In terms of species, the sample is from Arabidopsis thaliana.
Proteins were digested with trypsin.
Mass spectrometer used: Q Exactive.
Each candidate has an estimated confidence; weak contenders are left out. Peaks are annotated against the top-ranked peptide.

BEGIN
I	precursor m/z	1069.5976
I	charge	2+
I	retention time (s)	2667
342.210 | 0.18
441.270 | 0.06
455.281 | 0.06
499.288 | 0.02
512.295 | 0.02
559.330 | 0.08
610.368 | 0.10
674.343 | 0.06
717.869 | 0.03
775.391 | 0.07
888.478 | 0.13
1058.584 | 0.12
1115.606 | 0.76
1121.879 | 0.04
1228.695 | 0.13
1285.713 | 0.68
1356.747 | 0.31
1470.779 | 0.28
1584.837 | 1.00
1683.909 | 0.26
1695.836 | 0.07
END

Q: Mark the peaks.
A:
1584.84 → y(16)
1115.61 → y(11)
1285.71 → y(13)
1356.75 → y(14)
1470.78 → y(15)
1683.91 → y(17)
342.21 → y(3)-NH3
1228.70 → y(12)
888.48 → y(8)
1058.58 → y(10)
559.33 → y(5)
775.39 → y(7)
674.34 → y(6)
441.27 → int DILV
455.28 → b(4)

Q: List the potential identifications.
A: LDILVNNAGIGGIITDAEALR
How sure: near certain, 99%

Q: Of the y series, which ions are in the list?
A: y5, y6, y7, y8, y10, y11, y12, y13, y14, y15, y16 and y17.

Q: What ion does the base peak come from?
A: m/z 1584.837 is labelled y(16), which refers to the last 16 residues (NNAGIGGIITDAEALR), charge 1+.